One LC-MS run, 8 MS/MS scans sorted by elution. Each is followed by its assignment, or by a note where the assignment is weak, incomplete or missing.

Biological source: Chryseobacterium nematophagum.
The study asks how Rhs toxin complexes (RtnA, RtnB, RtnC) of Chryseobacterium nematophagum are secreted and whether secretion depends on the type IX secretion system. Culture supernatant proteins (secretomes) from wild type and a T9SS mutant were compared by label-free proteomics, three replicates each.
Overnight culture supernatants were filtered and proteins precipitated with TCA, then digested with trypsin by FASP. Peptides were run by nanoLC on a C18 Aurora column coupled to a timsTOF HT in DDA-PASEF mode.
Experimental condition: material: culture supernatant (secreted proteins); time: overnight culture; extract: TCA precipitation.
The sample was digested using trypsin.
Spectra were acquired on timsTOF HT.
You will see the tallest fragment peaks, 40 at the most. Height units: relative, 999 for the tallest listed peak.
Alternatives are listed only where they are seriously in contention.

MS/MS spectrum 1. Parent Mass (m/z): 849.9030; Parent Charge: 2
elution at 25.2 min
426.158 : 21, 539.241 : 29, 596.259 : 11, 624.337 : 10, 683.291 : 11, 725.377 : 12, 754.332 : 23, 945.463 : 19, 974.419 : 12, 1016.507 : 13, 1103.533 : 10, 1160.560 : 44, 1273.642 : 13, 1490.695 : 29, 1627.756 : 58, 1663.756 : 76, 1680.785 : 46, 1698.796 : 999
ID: TTTQFDTNASEIDKK
Confidence in the match: low, 60%
Also possible: anything else (low, 40%)
Marked peaks:
ion	m/z
y10-NH3+	1103.533

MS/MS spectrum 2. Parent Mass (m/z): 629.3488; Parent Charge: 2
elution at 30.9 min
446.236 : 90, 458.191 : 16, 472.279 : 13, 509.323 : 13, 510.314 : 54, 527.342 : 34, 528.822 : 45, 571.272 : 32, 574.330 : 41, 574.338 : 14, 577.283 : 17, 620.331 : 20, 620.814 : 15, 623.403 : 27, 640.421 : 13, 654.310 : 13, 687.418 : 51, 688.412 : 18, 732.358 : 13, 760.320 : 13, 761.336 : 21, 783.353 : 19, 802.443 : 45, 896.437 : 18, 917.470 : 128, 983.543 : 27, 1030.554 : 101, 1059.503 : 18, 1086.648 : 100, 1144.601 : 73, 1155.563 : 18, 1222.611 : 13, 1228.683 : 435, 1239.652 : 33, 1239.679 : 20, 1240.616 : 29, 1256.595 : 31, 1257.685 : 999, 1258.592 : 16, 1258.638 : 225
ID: LNIDDIKPSSR
Confidence in the match: high, 99%
Marked peaks:
ion	m/z
y4+	446.236
b5+	571.272
y5+	574.330
precursor-H2O++	620.331
y6+	687.418
y7+	802.443
y8+	917.470
y9+	1030.554
y10+	1144.601
precursor+	1257.685

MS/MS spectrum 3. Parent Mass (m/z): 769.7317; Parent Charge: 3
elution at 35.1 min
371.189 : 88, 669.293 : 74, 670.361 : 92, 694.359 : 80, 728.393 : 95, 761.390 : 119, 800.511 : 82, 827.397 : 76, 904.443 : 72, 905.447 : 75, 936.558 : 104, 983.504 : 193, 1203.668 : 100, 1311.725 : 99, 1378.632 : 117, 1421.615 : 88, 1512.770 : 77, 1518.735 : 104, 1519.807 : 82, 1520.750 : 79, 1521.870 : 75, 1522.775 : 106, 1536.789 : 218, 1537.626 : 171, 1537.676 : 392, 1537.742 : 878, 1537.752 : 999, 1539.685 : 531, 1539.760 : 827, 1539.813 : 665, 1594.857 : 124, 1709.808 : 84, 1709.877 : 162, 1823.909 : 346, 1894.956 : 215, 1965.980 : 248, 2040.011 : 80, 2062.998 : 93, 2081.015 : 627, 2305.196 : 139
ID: IIDAANDAANEC[Carbamidomethyl]LHISINKPK
Confidence in the match: fairly high, 90%
Marked peaks:
ion	m/z
y8+	936.558
y18++	983.504
y14+	1594.857
y15+	1709.877
y16+	1823.909
y17+	1894.956
y18+	1965.980
y19-H2O+	2062.998
y19+	2081.015

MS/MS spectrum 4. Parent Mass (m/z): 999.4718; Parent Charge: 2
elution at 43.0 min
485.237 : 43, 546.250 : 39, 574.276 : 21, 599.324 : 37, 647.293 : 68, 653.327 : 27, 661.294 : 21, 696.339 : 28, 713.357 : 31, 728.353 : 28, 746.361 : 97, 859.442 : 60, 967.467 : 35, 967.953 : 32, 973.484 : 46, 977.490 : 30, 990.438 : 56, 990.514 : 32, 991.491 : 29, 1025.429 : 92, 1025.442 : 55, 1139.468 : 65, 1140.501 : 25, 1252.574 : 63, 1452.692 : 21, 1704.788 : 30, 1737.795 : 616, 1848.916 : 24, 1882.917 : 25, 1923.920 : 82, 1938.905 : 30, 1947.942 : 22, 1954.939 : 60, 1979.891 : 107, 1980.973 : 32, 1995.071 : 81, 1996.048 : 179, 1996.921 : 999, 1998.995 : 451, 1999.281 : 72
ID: M[Oxidation]LPGMTVINPC[Carbamidomethyl]DYNQTK
Confidence in the match: fairly high, 85%
Also possible: anything else (very low, 15%)
Marked peaks:
ion	m/z
b5+	546.250
int PGMTVI	599.324
b6+	647.293
y5+	653.327
b7-H2O+	728.353
b7+	746.361
b8+	859.442
precursor-CH4SO++	967.467
b9+	973.484
precursor-H2O++	990.438
y8+	1025.442
y9+	1139.468
y10+	1252.574
y12+	1452.692
y15+	1737.795

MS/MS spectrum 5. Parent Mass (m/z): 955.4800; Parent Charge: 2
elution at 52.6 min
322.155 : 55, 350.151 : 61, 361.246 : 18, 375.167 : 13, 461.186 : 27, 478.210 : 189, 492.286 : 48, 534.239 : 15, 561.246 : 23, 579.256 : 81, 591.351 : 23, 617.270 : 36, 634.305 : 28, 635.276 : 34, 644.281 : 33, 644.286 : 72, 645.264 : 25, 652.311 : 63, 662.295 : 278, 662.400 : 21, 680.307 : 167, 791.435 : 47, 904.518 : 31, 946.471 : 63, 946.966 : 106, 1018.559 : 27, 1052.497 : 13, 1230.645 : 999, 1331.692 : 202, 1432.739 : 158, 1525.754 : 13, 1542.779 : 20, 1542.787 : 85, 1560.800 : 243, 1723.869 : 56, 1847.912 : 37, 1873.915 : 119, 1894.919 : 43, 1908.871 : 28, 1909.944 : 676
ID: WYQTTPDNLEAVMTLK
Confidence in the match: high, 99%
Marked peaks:
ion	m/z
a2+	322.155
b2+	350.151
y3+	361.246
b3-NH3+	461.186
b3+	478.210
y4+	492.286
b4-H2O+	561.246
b4+	579.256
y5+	591.351
a5+	652.311
b5-H2O+	662.295
y6+	662.400
b5+	680.307
y7+	791.435
y8+	904.518
precursor-H2O++	946.471
precursor-NH3++	946.966
y9+	1018.559
y11+	1230.645
y12+	1331.692
y13+	1432.739
y14-H2O+	1542.779
y14+	1560.800
y15+	1723.869
precursor+	1909.944

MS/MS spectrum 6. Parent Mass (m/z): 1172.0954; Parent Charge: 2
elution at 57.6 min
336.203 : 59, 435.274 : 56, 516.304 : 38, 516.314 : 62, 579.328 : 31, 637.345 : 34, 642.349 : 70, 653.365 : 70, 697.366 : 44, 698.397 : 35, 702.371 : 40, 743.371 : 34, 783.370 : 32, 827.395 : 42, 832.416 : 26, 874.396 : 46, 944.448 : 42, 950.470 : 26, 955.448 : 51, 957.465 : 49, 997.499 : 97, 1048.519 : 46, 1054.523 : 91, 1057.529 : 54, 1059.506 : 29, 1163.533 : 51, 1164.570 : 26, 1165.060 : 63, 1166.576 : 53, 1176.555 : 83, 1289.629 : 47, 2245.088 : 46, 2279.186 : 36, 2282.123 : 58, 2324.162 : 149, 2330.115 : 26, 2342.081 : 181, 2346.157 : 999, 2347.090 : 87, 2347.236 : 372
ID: VHVVFDEEVLQNTMGEVLER
Confidence in the match: fairly high, 90%
Marked peaks:
ion	m/z
b3+	336.203
b4+	435.274
y4+	516.314
b6+	697.366
y6+	702.371
b8+	955.448
y9+	1048.519
b9+	1054.523
y10+	1176.555
y11+	1289.629

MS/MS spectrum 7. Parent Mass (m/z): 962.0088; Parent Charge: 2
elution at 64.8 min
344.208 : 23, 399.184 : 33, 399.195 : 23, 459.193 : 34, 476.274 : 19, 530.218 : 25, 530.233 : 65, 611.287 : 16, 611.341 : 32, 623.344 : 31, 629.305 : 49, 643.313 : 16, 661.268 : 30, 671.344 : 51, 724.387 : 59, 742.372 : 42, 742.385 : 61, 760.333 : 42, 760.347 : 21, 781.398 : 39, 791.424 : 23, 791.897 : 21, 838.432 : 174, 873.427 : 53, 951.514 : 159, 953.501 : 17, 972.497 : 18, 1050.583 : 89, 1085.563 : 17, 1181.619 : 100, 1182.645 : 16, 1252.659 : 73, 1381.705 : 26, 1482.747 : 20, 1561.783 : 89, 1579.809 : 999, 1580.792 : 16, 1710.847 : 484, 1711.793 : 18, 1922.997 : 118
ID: VIMPTEAMVLNTFESIK
Confidence in the match: high, 99%
Marked peaks:
ion	m/z
int MPTE	459.193
y4+	476.274
y5+	623.344
b6+	671.344
y6+	724.387
b7+	742.385
y14-H2O++	781.398
y7+	838.432
b8+	873.427
y8+	951.514
precursor-NH3++	953.501
b9+	972.497
y9+	1050.583
b10+	1085.563
y10+	1181.619
y11+	1252.659
y12+	1381.705
y13+	1482.747
y14-H2O+	1561.783
y14+	1579.809
y15+	1710.847
precursor+	1922.997

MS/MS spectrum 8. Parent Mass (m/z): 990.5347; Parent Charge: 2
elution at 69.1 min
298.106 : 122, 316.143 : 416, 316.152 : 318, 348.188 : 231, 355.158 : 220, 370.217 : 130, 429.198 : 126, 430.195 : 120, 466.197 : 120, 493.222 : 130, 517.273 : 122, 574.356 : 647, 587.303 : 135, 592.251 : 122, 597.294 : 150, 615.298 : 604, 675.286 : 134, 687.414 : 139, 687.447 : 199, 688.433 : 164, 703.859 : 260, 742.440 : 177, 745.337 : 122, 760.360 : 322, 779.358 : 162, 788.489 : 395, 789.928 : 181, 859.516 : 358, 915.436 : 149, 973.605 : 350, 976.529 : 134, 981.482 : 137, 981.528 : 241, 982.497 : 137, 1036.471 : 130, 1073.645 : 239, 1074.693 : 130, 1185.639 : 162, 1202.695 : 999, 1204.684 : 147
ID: SVEADLYETLATLLLNSK
Confidence in the match: high, 99%
Marked peaks:
ion	m/z
b3+	316.152
y3+	348.188
int EADL	429.198
y5+	574.356
a6+	587.303
b6-H2O+	597.294
b6+	615.298
y6+	687.447
b7-H2O+	760.360
y7+	788.489
y8+	859.516
precursor-H2O++	981.528
y10+	1073.645
y11+	1202.695